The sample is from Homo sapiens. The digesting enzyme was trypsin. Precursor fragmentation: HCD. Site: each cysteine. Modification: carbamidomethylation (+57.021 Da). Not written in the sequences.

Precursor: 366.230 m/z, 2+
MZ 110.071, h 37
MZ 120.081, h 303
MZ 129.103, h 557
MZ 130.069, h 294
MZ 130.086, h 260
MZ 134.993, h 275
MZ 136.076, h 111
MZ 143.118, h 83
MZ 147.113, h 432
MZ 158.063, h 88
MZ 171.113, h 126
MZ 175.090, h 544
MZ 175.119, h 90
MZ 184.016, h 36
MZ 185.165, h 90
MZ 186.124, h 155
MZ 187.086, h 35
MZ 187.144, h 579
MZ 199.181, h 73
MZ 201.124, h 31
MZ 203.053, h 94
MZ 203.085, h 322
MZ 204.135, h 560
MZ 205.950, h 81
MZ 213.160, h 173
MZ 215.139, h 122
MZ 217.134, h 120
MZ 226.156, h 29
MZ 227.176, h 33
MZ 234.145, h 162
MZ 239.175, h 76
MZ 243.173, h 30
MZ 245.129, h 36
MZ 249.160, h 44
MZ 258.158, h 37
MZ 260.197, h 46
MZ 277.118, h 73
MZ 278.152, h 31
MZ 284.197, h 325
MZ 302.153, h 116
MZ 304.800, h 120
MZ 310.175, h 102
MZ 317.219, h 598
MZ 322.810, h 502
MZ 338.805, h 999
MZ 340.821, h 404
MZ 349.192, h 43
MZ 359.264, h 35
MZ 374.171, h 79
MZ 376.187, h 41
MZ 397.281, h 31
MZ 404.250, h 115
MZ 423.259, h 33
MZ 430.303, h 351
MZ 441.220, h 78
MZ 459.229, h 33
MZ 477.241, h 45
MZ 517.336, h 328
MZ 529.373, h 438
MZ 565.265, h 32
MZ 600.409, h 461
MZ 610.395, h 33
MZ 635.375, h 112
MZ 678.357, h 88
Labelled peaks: y1-H2O+ 129.103; y1-NH3+ 130.086; y1+ 147.113; a2+ 175.090; y2-H2O+ 186.124; b2+ 203.085; y2+ 204.135; int. AVL 284.197; b3+ 302.153; y3+ 317.219; int. AVLL 397.281; y4+ 430.303; y5+ 529.373; y6+ 600.409
Hits:
#1 MAVLLGK (prob. 0.85)
Molecular formula: C33H62N8O8S; Calculated monoisotopic mass: 730.4411 Da; Intensity explained: 44%; Cleavages seen: 6 of 6; Source protein: Kelch-like protein 24 (KLHL24, Q6TFL4)